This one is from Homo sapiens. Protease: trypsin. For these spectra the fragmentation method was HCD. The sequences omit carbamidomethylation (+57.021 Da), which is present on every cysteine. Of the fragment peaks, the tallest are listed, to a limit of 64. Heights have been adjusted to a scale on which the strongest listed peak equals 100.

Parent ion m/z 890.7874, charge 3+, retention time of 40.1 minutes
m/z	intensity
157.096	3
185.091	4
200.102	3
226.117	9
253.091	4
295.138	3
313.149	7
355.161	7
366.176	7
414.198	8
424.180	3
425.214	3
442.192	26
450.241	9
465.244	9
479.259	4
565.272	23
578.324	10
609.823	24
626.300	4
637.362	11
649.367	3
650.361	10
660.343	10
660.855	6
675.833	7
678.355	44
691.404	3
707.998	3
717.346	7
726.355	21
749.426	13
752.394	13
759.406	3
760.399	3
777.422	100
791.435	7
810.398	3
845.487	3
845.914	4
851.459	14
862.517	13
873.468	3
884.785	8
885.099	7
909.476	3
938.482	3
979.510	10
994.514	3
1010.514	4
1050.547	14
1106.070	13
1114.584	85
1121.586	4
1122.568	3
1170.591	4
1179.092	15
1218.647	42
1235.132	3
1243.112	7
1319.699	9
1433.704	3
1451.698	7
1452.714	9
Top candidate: SPQEPQQGK(ac)TEVTPAAQVDVLYSR
How sure: highly likely
Modified residues: acetylation on K9
Bonds covered: 13 of 23
Organism: Homo sapiens
Measured neutral mass: 2669.340 Da
Residues the ladder does not order: S1-P2, P5-Q7, G8-V12, V20-L21, Y22-R24
Peak assignments:
| m/z | ion |
|---|---|
| 157.096 | a(2) |
| 185.091 | b(2) |
| 200.102 | internal-AQ |
| 226.117 | internal-PQ |
| 295.138 | b(3)-H2O |
| 313.149 | b(3) |
| 355.161 | internal-PQE |
| 414.198 | a(4) |
| 424.180 | b(4)-H2O |
| 425.214 | y(3) |
| 442.192 | b(4) |
| 609.823 | y(11)^2+ |
| 637.362 | y(5) |
| 660.343 | y(12)^2+ |
| 752.394 | y(6) |
| 851.459 | y(7) |
| 884.785 | prec-H2O^3+ |
| 885.099 | prec-NH3^3+ |
| 938.482 | y(17)^2+ |
| 979.510 | y(8) |
| 1050.547 | y(9) |
| 1106.070 | y(20)-H2O^2+ |
| 1114.584 | b(21)-H2O^2+ |
| 1121.586 | y(10) |
| 1170.591 | y(21)-H2O^2+ |
| 1218.647 | y(11) |
| 1235.132 | y(22)-NH3^2+ |
| 1319.699 | y(12) |
| 1452.714 | b(13) |